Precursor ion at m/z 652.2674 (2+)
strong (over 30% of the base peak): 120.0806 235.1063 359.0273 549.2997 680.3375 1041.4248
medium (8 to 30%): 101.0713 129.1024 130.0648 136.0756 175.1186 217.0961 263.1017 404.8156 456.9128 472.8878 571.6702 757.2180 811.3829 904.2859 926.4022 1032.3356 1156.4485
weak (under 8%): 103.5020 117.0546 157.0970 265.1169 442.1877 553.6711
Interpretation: FDDDMMSSSLR, very strong, 99%
Modifications: none
Formula: C52H82N14O21S2
Precursor error: -1.4 ppm
Intensity explained: 52%
Bonds covered: 7 of 10
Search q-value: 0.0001
Taxon: Saccharomyces cerevisiae
Precursor neutral mass: 1302.520 Da
Stretches of unproven order: S7-L10
What each peak is: 120.0806 immonium F, 549.2997 y5, 680.3375 y6, 1041.4248 y9, 235.1063 a2, 811.3829 y7, 263.1017 b2, 926.4022 y8, 1156.4485 y10, 175.1186 y1

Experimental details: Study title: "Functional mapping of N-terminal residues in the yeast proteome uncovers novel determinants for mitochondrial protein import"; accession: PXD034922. The sample analysed here came from Saccharomyces cerevisiae. Sample conditions: strain: BY4741; material: cells; genotype: NAT3-protein A tagged; treatment: bait Nat3p (NatB); extract: IgG affinity purification of translating ribosomes (sel-TRAP). Protein digestion was performed with trypsin. For these measurements the instrument was Q Exactive and fragmentation was done by HCD.